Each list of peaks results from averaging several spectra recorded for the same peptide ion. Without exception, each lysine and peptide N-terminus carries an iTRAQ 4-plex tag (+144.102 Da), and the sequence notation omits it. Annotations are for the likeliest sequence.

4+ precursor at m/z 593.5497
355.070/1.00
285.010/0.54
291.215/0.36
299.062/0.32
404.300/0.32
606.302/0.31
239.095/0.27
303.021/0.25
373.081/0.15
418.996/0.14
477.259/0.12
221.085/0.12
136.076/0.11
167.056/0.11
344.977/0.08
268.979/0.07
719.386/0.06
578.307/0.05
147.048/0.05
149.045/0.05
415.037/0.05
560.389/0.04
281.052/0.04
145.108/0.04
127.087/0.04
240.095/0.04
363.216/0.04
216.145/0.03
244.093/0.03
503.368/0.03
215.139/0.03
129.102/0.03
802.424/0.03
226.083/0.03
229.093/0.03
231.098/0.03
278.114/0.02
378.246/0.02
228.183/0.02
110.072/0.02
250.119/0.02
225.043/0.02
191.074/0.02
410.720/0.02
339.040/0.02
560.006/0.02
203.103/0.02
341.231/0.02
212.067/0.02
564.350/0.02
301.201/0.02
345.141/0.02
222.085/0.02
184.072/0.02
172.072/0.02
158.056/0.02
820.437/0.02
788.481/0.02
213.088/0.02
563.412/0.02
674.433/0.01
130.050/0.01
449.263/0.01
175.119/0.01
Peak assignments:
- 291.22: y1 +K
- 404.30: y2 +I
- 503.37: y3 +V
- 560.39: y4 +G
- 674.43: y5 +N
- 788.48: y6 +N
- 216.15: b1 +A
- 363.22: b2 +F
- 477.26: b3 +N
- 606.30: b4 +E
- 719.39: b5 +I
- 820.44: b6 +T
- 802.42: b6-H2O
- 449.26: a3
- 578.31: a4
- 345.14: int(TEN)
- 136.08: imm Y
- 145.11: tag ion
Match: AFNEITENYNNENNGVIK
Assignment confidence: confident
Elemental formula: C97[13C]6H159N27[15N]2O35; Monoisotopic mass: 2370.1695 Da; Share of listed intensity explained: 29%; Residues the ladder does not order: E7-E12

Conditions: The sample comes from Plasmodium falciparum. How were the ions fragmented? By HCD.